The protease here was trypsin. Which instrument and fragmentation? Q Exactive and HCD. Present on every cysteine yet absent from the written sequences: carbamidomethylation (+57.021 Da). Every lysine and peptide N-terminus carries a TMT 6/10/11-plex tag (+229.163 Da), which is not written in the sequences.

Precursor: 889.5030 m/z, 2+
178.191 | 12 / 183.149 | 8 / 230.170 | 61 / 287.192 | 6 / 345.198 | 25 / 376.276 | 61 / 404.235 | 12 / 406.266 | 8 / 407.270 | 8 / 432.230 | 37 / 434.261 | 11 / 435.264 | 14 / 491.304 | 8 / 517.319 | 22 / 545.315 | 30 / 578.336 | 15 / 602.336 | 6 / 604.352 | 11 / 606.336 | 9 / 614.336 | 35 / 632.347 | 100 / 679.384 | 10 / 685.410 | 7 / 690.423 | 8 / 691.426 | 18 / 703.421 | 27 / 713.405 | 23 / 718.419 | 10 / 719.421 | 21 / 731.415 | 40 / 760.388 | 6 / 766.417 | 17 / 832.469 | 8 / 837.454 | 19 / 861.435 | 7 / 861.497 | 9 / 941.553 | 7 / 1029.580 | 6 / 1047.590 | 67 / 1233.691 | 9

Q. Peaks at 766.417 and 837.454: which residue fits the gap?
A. The separation is 71.037, consistent with alanine (A) at residue mass 71.037.

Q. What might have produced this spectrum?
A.
1) N(deam)SISVPIASTSDK - 0.99

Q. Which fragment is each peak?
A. 230.170 tag ion, 345.198 b_1, 376.276 y_1, 404.235 a_2, 432.230 b_2, 491.304 y_2, 517.319 a_3, 545.315 b_3, 578.336 y_3, 604.352 a_4, 614.336 b_4-H2O, 632.347 b_4, 679.384 y_4, 703.421 a_5, 713.405 b_5-H2O, 731.415 b_5, 766.417 y_5, 837.454 y_6, 941.553 b_7, 1029.580 y_8-H2O, 1047.590 y_8, 1233.691 y_10

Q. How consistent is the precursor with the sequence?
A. The m/z calculates to 889.5010, so the error is +2.2 ppm.

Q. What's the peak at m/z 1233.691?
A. m/z 1233.691 is due to y_10, that is, the last 10 residues (SVPIASTSDK), charge 1+.

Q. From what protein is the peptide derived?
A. Perilipin-1 (PLIN1, O60240), residues 129 to 141.

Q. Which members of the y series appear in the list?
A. y1, y2, y3, y4, y5, y6, y8 and y10.